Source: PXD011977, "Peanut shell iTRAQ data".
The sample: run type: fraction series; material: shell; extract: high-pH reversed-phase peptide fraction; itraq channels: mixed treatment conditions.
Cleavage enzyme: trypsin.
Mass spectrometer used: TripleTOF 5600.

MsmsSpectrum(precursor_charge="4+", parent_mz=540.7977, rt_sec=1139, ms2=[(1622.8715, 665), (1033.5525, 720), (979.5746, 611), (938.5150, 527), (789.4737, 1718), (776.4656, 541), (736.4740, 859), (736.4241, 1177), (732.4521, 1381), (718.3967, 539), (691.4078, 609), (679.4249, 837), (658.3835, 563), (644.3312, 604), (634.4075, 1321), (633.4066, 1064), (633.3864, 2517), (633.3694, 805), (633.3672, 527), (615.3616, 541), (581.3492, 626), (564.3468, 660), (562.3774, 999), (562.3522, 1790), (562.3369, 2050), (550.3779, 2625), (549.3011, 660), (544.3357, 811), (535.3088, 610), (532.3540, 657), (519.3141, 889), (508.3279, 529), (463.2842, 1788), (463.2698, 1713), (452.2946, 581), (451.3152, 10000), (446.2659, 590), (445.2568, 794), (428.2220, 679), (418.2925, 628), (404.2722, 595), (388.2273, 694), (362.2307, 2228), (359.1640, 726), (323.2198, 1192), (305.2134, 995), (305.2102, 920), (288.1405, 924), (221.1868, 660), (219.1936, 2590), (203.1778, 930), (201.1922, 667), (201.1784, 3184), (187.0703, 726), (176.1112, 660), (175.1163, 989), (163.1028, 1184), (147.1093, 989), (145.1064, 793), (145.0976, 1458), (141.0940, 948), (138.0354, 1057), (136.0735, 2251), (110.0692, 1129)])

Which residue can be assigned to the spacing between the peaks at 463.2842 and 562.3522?
Between the peaks lies a gap of 99.0680, matching valine (V), for which the residue mass is 99.0684.

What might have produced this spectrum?
[+304.2054]-GTVAVGFTANSDGEVK[+304.2054] (confident, 99%)

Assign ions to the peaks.
451.3152 is y1+; 550.3779 is y2+; 679.4249 is y3+; 938.5150 is y6+; 362.2307 is b1+; 463.2842 is b2+; 562.3522 is b3+; 633.3864 is b4+; 732.4521 is b5+; 789.4737 is b6+; 544.3357 is b3-H2O+; 305.2102 is cleaved tag

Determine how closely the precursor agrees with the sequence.
Error -3.1 ppm vs. calculated m/z 540.7994.

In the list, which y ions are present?
y1, y2, y3 and y6.

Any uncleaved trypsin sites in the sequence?
No site was missed.

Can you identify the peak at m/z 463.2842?
That's b2+ at m/z 463.2842, in other words the first 2 residues (GT), charge 1+.